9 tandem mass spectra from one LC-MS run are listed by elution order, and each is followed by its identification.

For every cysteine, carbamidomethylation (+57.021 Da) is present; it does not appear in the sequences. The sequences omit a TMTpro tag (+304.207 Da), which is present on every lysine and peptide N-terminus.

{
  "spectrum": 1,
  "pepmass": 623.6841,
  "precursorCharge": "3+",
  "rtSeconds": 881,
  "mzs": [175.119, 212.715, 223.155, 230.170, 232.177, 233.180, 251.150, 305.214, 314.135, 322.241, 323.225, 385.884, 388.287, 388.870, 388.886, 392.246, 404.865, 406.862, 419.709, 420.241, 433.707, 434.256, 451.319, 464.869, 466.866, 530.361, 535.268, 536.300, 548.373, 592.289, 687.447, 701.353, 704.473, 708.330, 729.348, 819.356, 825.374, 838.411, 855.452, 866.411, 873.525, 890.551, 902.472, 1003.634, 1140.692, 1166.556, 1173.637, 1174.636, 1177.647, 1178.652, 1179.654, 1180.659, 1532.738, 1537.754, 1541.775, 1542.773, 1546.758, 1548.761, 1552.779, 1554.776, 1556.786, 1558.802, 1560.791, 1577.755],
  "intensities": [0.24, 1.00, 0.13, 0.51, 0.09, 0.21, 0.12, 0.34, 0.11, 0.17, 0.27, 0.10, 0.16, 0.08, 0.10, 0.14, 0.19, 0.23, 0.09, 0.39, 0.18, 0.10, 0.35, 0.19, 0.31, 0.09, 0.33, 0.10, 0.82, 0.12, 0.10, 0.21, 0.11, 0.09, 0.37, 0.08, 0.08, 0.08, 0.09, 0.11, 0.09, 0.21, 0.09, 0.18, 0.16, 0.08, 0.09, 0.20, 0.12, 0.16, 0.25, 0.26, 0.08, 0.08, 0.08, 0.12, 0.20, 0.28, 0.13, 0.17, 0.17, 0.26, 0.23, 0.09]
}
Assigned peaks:
451.319  y1
548.373  y2
704.473  y3
890.551  y4
1003.634  y5
1140.692  y6
420.241  b1
535.268  b2
592.289  b3
729.348  b4
866.411  b5
433.707  b5^2
530.361  y2-H2O
687.447  y3-NH3
873.525  y4-NH3
701.353  b9-NH3^2
392.246  a1
838.411  a5
305.214  whole tag
Candidates:
1) DDGHHIWRPK (very high, 99%)
Neutral mass: 1868.030 Da

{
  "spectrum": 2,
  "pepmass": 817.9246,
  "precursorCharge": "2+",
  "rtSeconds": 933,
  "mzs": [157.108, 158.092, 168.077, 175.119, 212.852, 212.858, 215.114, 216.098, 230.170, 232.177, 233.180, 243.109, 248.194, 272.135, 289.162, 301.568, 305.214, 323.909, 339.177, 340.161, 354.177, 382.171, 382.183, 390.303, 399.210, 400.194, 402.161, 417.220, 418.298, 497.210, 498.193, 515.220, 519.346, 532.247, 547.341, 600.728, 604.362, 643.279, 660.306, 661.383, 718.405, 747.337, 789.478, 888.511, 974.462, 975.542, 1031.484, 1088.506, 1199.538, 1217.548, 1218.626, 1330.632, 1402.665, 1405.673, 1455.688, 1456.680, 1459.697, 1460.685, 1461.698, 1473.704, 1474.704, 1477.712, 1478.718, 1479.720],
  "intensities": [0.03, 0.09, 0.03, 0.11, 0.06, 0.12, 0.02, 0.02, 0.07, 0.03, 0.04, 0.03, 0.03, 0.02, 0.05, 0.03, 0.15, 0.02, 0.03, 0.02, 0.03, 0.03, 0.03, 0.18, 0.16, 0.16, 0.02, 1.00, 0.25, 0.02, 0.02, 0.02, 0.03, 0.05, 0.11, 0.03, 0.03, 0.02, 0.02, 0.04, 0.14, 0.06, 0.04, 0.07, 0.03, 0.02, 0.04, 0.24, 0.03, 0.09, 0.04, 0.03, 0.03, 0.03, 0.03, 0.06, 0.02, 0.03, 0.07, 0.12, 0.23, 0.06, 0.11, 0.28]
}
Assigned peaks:
175.119  y1
289.162  y3
417.220  y4
532.247  y5
660.306  y6
747.337  y7
974.462  y10
1031.484  y11
1088.506  y12
1217.548  y13
418.298  b1
547.341  b2
604.362  b3
661.383  b4
718.405  b5
888.511  b7
975.542  b8
1218.626  b10
157.108  y1-H2O
158.092  y1-NH3
215.114  y2-NH3
272.135  y3-NH3
399.210  y4-H2O
400.194  y4-NH3
515.220  y5-NH3
643.279  y6-NH3
1199.538  y13-H2O
390.303  a1
519.346  a2
216.098  int. SQ
243.109  int. QGG
402.161  int. ASQD
305.214  whole tag
Candidates:
1) LEGGGVASQDQGGR (very high, 99%)
Organism: Rattus norvegicus
Neutral mass: 1633.835 Da

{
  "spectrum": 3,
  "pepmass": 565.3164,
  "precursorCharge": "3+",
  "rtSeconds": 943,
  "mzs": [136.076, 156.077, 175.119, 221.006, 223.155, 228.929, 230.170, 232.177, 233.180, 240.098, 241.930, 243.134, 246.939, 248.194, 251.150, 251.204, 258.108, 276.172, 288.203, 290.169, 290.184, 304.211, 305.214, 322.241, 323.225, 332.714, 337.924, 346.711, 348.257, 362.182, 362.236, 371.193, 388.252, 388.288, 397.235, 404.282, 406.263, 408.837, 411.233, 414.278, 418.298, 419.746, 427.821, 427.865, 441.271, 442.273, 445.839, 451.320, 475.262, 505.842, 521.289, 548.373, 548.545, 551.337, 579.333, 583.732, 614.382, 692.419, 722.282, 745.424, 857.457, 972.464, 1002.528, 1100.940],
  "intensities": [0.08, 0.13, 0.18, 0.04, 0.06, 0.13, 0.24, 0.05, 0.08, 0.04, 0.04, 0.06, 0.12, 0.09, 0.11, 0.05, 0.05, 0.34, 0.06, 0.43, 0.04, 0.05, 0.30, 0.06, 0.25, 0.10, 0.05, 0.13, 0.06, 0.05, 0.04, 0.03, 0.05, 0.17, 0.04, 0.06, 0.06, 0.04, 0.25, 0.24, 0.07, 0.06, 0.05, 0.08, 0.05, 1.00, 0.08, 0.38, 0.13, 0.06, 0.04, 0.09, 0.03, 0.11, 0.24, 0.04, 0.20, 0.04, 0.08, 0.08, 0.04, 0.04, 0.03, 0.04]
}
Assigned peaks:
451.320  y1
614.382  y2
745.424  y3
1002.528  y5
442.273  b1
579.333  b2
290.169  b2^2
692.419  b3
346.711  b3^2
411.233  b4^2
475.262  b5^2
414.278  a1
551.337  a2
223.155  int. HL-CO
240.098  int. EQ-H2O
243.134  int. LE
251.150  int. HL
258.108  int. EQ
371.193  int. LEQ
136.076  imm(Y)
305.214  whole tag
Candidates:
1) HHLEQMYK (very high, 99%)
Organism: Rattus norvegicus
Neutral mass: 1692.927 Da

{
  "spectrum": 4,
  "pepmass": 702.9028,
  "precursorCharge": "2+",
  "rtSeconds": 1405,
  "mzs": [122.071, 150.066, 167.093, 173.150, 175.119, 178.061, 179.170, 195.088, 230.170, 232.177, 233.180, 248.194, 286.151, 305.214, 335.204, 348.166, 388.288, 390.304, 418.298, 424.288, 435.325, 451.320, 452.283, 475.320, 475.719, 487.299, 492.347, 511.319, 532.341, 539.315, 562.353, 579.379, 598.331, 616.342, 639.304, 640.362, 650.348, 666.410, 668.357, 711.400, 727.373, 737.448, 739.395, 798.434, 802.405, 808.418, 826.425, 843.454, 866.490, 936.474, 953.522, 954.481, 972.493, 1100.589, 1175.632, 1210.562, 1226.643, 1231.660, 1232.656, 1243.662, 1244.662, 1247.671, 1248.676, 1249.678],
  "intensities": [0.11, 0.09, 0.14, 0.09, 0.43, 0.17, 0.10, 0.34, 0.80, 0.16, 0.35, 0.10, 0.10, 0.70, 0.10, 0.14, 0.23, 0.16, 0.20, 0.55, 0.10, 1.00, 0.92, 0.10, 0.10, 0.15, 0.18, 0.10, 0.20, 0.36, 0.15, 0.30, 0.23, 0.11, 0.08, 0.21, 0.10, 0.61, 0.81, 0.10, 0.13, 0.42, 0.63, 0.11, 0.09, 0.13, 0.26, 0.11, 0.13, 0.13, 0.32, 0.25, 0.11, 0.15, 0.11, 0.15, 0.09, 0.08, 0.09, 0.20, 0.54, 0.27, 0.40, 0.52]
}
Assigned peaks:
451.320  y1
579.379  y2
666.410  y3
737.448  y4
866.490  y5
953.522  y6
452.283  b1
539.315  b2
668.357  b3
739.395  b4
826.425  b5
954.481  b6
562.353  y2-NH3
650.348  b3-H2O
808.418  b5-H2O
936.474  b6-H2O
424.288  a1
511.319  a2
640.362  a3
711.400  a4
798.434  a5
305.214  whole tag
Candidates:
1) FSEASQK (very high, 99%)
Neutral mass: 1403.791 Da

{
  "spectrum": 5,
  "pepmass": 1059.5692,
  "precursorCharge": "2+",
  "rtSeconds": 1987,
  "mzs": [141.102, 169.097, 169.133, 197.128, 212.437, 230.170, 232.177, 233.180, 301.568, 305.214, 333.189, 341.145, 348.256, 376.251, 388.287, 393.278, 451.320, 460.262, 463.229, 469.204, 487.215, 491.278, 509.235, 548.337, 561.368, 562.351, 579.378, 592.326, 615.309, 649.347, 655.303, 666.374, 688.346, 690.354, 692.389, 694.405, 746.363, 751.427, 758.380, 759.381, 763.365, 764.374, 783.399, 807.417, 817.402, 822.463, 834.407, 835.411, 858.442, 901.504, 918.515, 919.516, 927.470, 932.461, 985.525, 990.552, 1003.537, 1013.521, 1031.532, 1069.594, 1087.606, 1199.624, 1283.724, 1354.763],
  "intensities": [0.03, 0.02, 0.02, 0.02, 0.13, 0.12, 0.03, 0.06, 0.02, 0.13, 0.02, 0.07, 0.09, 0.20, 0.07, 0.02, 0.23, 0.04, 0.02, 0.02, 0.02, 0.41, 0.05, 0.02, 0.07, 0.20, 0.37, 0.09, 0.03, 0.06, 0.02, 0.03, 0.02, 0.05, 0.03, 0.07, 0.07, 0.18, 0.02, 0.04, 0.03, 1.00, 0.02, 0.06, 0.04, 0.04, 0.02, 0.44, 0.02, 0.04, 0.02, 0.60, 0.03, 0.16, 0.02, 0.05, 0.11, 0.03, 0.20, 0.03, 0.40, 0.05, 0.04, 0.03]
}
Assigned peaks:
451.320  y1
579.378  y2
694.405  y3
751.427  y4
822.463  y5
919.516  y6
990.552  y7
1087.606  y8
1283.724  y10
1354.763  y11
376.251  b1
491.278  b2
592.326  b3
649.347  b4
764.374  b5
835.411  b6
932.461  b7
1031.532  b8
1199.624  b10
561.368  y2-H2O
562.351  y2-NH3
901.504  y6-H2O
1069.594  y8-H2O
746.363  b5-H2O
817.402  b6-H2O
1013.521  b8-H2O
348.256  a1
807.417  a6
1003.537  a8
141.102  int. AP-CO
169.097  int. AP
169.133  int. PV-CO
197.128  int. PV
341.145  int. GDAP
469.204  int. PAGDQ
509.235  int. PAPAGD
305.214  whole tag
Candidates:
1) ADTGDAPVPAPAGDQK (very high, 99%)
Organism: Rattus norvegicus
Neutral mass: 2117.124 Da

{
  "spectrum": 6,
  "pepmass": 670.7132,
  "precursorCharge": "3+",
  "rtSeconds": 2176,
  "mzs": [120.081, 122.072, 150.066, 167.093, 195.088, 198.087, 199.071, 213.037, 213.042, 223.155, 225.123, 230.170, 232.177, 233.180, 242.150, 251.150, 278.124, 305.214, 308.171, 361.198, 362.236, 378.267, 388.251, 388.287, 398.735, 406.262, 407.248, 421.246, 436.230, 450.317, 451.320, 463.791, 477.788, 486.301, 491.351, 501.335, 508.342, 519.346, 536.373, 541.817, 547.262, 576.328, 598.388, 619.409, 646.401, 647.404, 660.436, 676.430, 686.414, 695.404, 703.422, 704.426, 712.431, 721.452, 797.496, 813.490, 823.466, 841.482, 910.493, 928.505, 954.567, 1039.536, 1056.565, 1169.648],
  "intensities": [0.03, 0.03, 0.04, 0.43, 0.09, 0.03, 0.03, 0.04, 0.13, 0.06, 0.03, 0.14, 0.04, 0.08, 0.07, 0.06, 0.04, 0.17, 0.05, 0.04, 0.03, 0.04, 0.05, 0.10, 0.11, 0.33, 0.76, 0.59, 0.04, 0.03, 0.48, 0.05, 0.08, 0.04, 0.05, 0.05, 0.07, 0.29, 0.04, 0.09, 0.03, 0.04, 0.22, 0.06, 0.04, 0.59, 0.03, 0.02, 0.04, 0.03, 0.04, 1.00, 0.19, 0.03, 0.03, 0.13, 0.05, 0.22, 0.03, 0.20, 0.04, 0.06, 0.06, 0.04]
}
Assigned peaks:
451.320  y1
598.388  y2
712.431  y3
928.505  y5
1056.565  y6
406.262  b1
519.346  b2
647.404  b3
704.426  b4
841.482  b5
421.246  b5^2
954.567  b6
477.788  b6^2
541.817  b7^2
1169.648  b8
695.404  y3-NH3
910.493  y5-H2O
1039.536  y6-NH3
501.335  b2-H2O
686.414  b4-H2O
823.466  b5-H2O
576.328  b8-H2O^2
378.267  a1
491.351  a2
619.409  a3
676.430  a4
813.490  a5
167.093  int. GH-CO
195.088  int. GH
223.155  int. HL-CO
242.150  int. IQ
251.150  int. HL
308.171  int. GHL
436.230  int. IQGH
120.081  imm(F)
305.214  whole tag
Candidates:
1) TIQGHLQSENFK (very high, 99%)
Neutral mass: 2009.118 Da

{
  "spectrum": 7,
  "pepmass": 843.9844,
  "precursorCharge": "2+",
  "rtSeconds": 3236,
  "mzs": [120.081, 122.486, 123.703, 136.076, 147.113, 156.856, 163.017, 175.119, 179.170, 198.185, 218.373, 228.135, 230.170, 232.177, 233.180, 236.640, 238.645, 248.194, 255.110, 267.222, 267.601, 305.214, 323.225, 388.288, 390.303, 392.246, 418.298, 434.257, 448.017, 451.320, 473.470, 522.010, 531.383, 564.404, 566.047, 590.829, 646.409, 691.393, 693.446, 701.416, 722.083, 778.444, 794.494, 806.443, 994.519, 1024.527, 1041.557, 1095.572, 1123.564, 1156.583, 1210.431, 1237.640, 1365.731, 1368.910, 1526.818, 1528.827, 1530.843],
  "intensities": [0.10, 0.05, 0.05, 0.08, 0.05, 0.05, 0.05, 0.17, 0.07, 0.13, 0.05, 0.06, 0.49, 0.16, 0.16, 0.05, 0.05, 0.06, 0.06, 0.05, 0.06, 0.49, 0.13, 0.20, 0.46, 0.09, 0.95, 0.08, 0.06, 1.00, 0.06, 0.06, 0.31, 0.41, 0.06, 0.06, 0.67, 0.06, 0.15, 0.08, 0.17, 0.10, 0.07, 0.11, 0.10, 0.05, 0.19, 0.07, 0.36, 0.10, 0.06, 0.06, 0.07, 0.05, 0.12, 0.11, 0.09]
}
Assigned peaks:
451.320  y1
564.404  y2
693.446  y3
794.494  y4
1041.557  y6
1156.583  y7
418.298  b1
531.383  b2
646.409  b3
806.443  b4
994.519  b6
1123.564  b7
1024.527  y6-NH3
390.303  a1
778.444  a4
1095.572  a7
305.214  whole tag
Candidates:
1) LLDCSTEIK (very high, 99%)
Organism: Rattus norvegicus
Neutral mass: 1685.954 Da

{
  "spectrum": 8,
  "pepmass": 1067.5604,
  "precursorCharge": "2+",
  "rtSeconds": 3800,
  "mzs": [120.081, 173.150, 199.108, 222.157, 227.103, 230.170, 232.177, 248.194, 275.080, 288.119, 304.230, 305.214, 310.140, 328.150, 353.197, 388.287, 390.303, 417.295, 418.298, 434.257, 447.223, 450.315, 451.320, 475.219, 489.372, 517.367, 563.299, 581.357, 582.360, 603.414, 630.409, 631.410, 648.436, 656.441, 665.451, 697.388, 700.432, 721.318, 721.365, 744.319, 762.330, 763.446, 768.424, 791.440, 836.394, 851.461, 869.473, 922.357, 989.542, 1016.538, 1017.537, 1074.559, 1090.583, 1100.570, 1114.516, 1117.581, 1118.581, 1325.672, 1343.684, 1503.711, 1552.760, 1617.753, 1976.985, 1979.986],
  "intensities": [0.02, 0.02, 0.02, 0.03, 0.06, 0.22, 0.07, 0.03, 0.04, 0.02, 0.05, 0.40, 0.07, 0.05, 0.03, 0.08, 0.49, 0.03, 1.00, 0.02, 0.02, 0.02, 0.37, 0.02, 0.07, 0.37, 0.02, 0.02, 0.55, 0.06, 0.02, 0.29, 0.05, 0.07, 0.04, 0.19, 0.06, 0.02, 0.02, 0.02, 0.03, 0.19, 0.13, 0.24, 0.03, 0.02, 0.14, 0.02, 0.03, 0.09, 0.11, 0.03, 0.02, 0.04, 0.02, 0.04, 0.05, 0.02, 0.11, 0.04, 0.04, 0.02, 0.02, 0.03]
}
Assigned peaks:
451.320  y1
582.360  y2
697.388  y3
768.424  y4
869.473  y5
1016.538  y6
1117.581  y7
1343.684  y9
1503.711  y10
1617.753  y11
418.298  b1
517.367  b2
631.410  b3
791.440  b4
1017.537  b6
1118.581  b7
1552.760  b11
851.461  y5-H2O
1325.672  y9-H2O
1100.570  b7-H2O
390.303  a1
489.372  a2
603.414  a3
763.446  a4
989.542  a6
1090.583  a7
199.108  int. PE-CO
227.103  int. PE
275.080  int. NC
288.119  int. TAD
310.140  int. PET-H2O
328.150  int. PET
475.219  int. PETF
120.081  imm(F)
305.214  whole tag
Candidates:
1) LVNCPETFTADMK (very high, 99%)
Organism: Rattus norvegicus
Neutral mass: 2133.106 Da

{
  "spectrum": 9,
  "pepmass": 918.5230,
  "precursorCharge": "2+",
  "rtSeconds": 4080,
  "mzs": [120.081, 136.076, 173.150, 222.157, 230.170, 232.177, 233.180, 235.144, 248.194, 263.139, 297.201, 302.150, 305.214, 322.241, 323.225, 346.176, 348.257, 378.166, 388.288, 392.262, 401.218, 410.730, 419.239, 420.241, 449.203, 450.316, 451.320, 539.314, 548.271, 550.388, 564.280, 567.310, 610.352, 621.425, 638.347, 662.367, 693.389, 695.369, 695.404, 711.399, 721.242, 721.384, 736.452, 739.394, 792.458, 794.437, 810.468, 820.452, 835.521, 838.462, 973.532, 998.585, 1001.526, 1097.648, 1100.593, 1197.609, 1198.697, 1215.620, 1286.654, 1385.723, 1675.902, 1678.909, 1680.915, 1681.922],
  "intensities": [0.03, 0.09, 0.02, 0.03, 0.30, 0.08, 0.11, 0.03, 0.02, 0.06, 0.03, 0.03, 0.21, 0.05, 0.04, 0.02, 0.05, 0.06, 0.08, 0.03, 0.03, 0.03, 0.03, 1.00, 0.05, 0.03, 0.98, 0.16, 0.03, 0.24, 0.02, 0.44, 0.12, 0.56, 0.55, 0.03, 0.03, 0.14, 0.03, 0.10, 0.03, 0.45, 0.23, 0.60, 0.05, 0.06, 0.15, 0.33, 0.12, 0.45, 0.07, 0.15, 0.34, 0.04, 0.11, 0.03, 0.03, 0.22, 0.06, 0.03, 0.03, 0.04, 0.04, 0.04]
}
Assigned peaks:
451.320  y1
550.388  y2
621.425  y3
736.452  y4
835.521  y5
998.585  y6
1097.648  y7
1198.697  y8
420.241  b1
567.310  b2
638.347  b3
739.394  b4
838.462  b5
1001.526  b6
1100.593  b7
1215.620  b8
1286.654  b9
1385.723  b10
721.384  b4-H2O
820.452  b5-H2O
1197.609  b8-H2O
539.314  a2
610.352  a3
711.399  a4
810.468  a5
973.532  a6
235.144  int. VY-CO
263.139  int. VY
378.166  int. YVD
449.203  int. YVDA
120.081  imm(F)
136.076  imm(Y)
305.214  whole tag
Candidates:
1) DFATVYVDAVK (very high, 99%)
Organism: Rattus norvegicus
Neutral mass: 1835.031 Da

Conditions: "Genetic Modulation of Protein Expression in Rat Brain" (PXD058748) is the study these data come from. The sample was sourced from Rattus norvegicus. Sample details: material: whole brain. Digestion of the proteins employed trypsin. MS/MS on Orbitrap Fusion, fragmentation by HCD.